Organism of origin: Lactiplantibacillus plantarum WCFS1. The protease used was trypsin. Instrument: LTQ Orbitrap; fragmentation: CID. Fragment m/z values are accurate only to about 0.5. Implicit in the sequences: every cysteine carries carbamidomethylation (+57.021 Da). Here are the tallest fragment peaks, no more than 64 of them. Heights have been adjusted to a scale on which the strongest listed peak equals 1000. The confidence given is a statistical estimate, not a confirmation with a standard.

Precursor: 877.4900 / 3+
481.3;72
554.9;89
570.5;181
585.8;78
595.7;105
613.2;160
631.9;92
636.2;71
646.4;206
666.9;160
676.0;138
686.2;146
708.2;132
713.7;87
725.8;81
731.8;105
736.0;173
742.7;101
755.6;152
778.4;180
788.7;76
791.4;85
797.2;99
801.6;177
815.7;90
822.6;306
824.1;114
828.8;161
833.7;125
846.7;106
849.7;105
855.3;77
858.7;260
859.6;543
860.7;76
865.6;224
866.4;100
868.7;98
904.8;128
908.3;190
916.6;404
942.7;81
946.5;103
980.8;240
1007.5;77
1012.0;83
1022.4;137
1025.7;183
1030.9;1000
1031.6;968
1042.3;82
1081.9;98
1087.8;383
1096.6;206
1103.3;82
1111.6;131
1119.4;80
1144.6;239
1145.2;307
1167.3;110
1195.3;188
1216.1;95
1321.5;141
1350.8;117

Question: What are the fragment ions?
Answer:
* 481.3 = y8^2
* 554.9 = y9^2 +F
* 731.8 = y12^2 +IQI
* 788.7 = y13^2 +L
* 916.6 = y15^2 +QQ
* 980.8 = y16^2 +Q
* 1030.9 = y17^2 +T
* 1087.8 = y18^2 +L
* 725.8 = y18^3
* 1144.6 = y19^2 +N
* 1195.3 = y20^2 +T
* 570.5 = b6

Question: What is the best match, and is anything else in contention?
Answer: AGITNLTQQQLIQIFTGKVTNWR
Probability: 99%